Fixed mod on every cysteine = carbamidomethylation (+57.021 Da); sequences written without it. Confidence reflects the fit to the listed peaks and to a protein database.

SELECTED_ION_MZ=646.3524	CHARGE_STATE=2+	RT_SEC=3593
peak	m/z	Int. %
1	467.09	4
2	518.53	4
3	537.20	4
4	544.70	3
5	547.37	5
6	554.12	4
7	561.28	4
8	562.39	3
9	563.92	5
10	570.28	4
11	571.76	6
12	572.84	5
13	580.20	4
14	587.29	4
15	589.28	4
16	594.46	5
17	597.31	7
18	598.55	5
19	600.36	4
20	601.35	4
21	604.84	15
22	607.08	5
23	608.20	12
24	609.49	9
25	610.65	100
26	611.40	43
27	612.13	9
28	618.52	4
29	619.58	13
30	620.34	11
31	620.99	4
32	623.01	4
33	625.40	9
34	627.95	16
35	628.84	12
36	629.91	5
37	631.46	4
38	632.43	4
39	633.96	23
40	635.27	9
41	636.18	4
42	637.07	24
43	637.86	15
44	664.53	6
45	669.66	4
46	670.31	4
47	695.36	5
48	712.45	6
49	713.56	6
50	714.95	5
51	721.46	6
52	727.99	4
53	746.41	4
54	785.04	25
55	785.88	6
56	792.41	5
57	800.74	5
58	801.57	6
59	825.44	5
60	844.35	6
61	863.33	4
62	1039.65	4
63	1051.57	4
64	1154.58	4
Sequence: HDDVIDLVIPR
Conf.: highly likely, 90%
Mods: none
Formula: C57H94N16O18
Calculated mass: 1290.6932 Da
Neutral mass: 1290.690 Da
Residues the ladder does not order: D3-V4, D6-R11
Peaks accounted for:
| m/z | ion |
|---|---|
| 467.09 | b4 |
| 580.20 | b5 |
| 712.45 | y6 |
| 825.44 | y7 |
| 1039.65 | y9 |
| 1154.58 | y10 |

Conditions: Protease: trypsin. The method of fragmentation was CID. Low-resolution MS/MS; allow 0.5 m/z on fragment masses.